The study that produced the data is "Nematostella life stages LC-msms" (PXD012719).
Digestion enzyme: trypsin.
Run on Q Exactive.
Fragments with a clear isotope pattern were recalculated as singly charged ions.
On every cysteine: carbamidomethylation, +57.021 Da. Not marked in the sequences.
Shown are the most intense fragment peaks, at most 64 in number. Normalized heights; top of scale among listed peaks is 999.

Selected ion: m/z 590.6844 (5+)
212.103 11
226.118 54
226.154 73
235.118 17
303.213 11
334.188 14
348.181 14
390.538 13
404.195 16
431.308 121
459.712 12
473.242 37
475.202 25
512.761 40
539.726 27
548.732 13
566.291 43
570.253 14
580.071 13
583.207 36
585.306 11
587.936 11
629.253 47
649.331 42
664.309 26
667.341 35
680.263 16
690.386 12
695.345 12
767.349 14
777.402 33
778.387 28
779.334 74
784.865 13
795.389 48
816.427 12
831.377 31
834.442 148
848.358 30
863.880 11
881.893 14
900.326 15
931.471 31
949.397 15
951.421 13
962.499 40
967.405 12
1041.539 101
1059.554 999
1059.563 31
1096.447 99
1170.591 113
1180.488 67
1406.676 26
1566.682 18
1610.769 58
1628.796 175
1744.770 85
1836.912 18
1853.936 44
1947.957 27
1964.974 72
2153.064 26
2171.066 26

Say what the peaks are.
y2 +RK 303.213; y3 +K 431.308; y6 +SGD 690.386; y8 +GS 834.442; y9 +Q 962.499; y10 +P 1059.554; y16 1628.796; y18 +PK 1853.936; y20^3 +TE 695.345; y21 +S 2171.066; b3 +VPH 334.188; b7 664.309; b8 +D 779.334; b10 +ST 967.405; b11 +E 1096.447; b11^2 548.732; b15^2 767.349; b17^2 +AG 831.377; b18^2 +T 881.893; y8-H2O 816.427; y9-NH3^2 473.242; y10-H2O 1041.539; y11-NH3 1170.591; y11-H2O^2 585.306; y16-H2O 1610.769; y18-NH3 1836.912; y19-H2O 1964.974; y21-H2O 2153.064; b9-H2O 848.358; b10-H2O 949.397; b10-H2O^2 475.202; b11-H2O^2 539.726; b18-H2O 1744.770; internal QP 226.118; internal PK 226.154; internal PH 235.118; internal PKPDAG 566.291; internal PDAGTQ 570.253

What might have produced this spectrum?
#1 VPHGDTGDSTEPKPDAGTQPQGSSGDKRK: 99%